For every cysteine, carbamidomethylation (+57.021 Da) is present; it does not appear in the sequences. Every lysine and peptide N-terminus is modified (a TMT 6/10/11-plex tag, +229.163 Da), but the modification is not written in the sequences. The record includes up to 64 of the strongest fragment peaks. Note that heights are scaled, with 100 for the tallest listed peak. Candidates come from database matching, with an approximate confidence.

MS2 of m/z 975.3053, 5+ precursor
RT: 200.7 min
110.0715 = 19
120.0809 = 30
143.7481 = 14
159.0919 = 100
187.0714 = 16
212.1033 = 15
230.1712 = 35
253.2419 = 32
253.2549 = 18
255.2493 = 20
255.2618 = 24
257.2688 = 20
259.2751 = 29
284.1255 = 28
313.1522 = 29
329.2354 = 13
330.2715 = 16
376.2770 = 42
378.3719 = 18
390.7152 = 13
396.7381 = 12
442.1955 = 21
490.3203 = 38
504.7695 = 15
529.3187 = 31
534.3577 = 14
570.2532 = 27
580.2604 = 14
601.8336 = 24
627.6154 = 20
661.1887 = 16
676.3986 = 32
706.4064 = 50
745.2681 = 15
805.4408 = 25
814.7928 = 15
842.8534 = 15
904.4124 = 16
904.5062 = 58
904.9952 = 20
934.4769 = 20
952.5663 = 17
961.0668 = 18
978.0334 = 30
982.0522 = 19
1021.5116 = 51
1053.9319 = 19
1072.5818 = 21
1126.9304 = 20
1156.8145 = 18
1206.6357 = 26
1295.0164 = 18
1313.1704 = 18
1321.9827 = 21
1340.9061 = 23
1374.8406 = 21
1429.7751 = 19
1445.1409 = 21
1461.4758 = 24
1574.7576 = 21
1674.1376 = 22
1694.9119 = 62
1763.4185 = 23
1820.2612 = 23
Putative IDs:
1. GNAGKGEEPLPEGLFWLLCTGQVPSQEQADAISEEWNK (good, 90%)
Modified residues: only the fixed ones; Chemical formula: C208[13C]12H338N51[15N]3O68S; Calculated mass: 4871.4685 Da; Mass error: +4.4 ppm; Bonds covered: 10 of 37; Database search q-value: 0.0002; From protein: Citrate synthase (MGAL_10B048303, A0A8B6C153); Position in protein: 110-147; Taxon: Mytilus galloprovincialis; Precursor neutral mass: 4871.490 Da; Stretches of unproven order: G1-L10, P11-G13, W16-I32
Peak assignments: imm(F) at 120.0809, imm(W) at 159.0919, whole tag at 230.1712, internal-PEG at 284.1255, internal-PSQ at 313.1522, y1 at 376.2770, internal-PSQE at 442.1955, y2 at 490.3203, internal-PSQEQ at 570.2532, y3 at 676.3986, b10 2+ at 706.4064, y4 at 805.4408, b14 2+ at 904.5062, y5 at 934.4769, b15 2+ at 978.0334, y6 at 1021.5116, b13 at 1694.9119

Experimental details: Material from Mytilus galloprovincialis was analysed. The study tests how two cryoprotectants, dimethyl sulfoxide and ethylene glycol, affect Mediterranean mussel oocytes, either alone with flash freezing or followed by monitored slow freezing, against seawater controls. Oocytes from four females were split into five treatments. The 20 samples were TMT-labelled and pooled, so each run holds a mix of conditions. Recorded for this sample: material: oocytes; multiplexed conditions: seawater control, DMSO 1.5 M, ethylene glycol 1.5 M, each cryoprotectant with flash freezing or monitored slow freezing; fraction: 5. Protease used: trypsin. Note that the instrument was LTQ Orbitrap Elite.